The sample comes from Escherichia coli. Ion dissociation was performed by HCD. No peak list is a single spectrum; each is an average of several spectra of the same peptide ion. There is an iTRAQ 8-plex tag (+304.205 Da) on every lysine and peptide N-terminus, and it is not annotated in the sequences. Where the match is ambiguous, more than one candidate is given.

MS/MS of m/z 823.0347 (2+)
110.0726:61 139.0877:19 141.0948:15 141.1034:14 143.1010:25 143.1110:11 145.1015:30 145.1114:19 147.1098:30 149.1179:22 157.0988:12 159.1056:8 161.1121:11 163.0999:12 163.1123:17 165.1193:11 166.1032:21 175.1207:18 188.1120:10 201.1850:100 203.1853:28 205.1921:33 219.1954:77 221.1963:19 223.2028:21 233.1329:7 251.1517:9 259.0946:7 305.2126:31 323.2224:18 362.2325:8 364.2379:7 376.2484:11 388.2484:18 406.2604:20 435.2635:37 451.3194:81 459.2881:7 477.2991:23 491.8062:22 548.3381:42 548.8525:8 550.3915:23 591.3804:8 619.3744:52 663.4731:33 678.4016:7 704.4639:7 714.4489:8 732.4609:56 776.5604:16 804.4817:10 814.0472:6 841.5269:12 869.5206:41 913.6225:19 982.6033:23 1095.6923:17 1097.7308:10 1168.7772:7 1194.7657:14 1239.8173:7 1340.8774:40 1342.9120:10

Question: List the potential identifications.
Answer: TAAALHILVK
Certainty: 99%

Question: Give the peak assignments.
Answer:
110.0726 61 imm(H)
139.0877 19 ?
141.0948 15 ?
141.1034 14 ?
143.1010 25 ?
143.1110 11 ?
145.1015 30 ?
145.1114 19 ?
147.1098 30 ?
149.1179 22 ?
157.0988 12 ?
159.1056 8 ?
161.1121 11 ?
163.0999 12 ?
163.1123 17 ?
165.1193 11 ?
166.1032 21 ?
175.1207 18 ?
188.1120 10 ?
201.1850 100 ?
203.1853 28 ?
205.1921 33 ?
219.1954 77 ?
221.1963 19 ?
223.2028 21 ?
233.1329 7 ?
251.1517 9 int LH
259.0946 7 ?
305.2126 31 intact tag
323.2224 18 ?
362.2325 8 ?
364.2379 7 int LHI
376.2484 11 ?
388.2484 18 ?
406.2604 20 b1
435.2635 37 b6(2+)
451.3194 81 y1
459.2881 7 b2-H2O
477.2991 23 b2
491.8062 22 b7(2+)
548.3381 42 b3
548.8525 8 ?
550.3915 23 y2
591.3804 8 a4
619.3744 52 b4
663.4731 33 y3
678.4016 7 ?
704.4639 7 a5
714.4489 8 b5-H2O
732.4609 56 b5
776.5604 16 y4
804.4817 10 ?
814.0472 6 ?
841.5269 12 a6
869.5206 41 b6
913.6225 19 y5
982.6033 23 b7
1095.6923 17 b8
1097.7308 10 y7
1168.7772 7 y8
1194.7657 14 b9
1239.8173 7 y9
1340.8774 40 ?
1342.9120 10 ?

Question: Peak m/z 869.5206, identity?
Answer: Peak m/z 869.5206 -> b6: the first 6 residues (TAAALH), charge 1+.

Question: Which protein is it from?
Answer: Peptidyl-prolyl cis-trans isomerase C (ppiC, P0A9L5), residues 4 to 13.